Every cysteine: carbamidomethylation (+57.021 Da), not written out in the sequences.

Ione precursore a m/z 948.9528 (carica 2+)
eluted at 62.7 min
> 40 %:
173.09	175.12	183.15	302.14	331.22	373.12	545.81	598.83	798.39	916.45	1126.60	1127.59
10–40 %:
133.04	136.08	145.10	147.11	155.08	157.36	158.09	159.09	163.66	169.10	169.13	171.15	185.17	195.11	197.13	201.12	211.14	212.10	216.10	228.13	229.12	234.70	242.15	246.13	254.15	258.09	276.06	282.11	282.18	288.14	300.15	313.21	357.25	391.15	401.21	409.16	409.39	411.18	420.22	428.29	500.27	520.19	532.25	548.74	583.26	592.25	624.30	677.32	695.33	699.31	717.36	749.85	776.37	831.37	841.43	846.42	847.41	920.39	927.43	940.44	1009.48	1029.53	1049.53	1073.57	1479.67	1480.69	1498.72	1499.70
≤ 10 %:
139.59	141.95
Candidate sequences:
#1 TAEVMCDILAFEADRR [firm]
Chemical formula: C79H129N23O27S2; Precursor mass error: +2.1 ppm; Backbone bonds with an ion: 8 of 15; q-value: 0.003; Precursor neutral mass: 1895.891 Da
Annotation: y1 175.12; y2 331.22; y9^2 545.81; y13^2 798.39; b2 173.09; b3 302.14; b4 401.21; b5 532.25; b8 920.39; y1-17 158.09; y2-18 313.21; y6-17 776.37; y7-18 846.42; y7-17 847.41; y9-17 1073.57; y12-17 1479.67; b2-18 155.08; a2 145.10; parent-17^2 940.44; internal AEV 300.15; internal VMC 391.15; internal EVMC 520.19; Imm-C(cam) 133.04; y12-17 isotope 1480.69

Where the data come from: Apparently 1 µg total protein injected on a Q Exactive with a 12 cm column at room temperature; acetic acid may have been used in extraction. Digestion protease: trypsin. Fragmentation was done with HCD.